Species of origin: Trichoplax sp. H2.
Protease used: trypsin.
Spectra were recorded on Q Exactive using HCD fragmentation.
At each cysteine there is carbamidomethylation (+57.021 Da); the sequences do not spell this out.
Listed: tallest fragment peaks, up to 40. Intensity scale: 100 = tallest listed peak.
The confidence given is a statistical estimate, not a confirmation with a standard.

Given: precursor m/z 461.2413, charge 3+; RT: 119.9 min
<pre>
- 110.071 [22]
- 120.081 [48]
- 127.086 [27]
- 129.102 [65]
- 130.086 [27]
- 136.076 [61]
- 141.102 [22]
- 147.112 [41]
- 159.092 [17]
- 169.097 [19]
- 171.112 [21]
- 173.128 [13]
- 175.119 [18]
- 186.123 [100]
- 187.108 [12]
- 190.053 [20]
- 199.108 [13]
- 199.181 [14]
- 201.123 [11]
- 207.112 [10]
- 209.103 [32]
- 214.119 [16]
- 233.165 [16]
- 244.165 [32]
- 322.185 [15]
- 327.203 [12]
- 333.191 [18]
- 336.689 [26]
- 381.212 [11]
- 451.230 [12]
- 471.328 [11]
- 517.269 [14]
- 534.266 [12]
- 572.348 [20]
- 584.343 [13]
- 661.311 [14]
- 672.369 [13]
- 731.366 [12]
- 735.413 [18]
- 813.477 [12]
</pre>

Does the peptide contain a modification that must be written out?
Nope.

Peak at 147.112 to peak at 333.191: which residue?
They sit 186.079 apart, and that matches tryptophan (W) (residue mass 186.079).

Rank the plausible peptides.
AHIETTGPEIWK
How sure: 0.99

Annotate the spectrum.
110.07 is Imm-H | 129.10 is y1-H2O | 130.09 is y1-NH3 | 147.11 is y1 | 159.09 is Imm-W | 209.10 is b2 | 322.19 is b3 | 333.19 is y2 | 336.69 is y5(2+) | 451.23 is b4 | 534.27 is b5-H2O | 672.37 is y5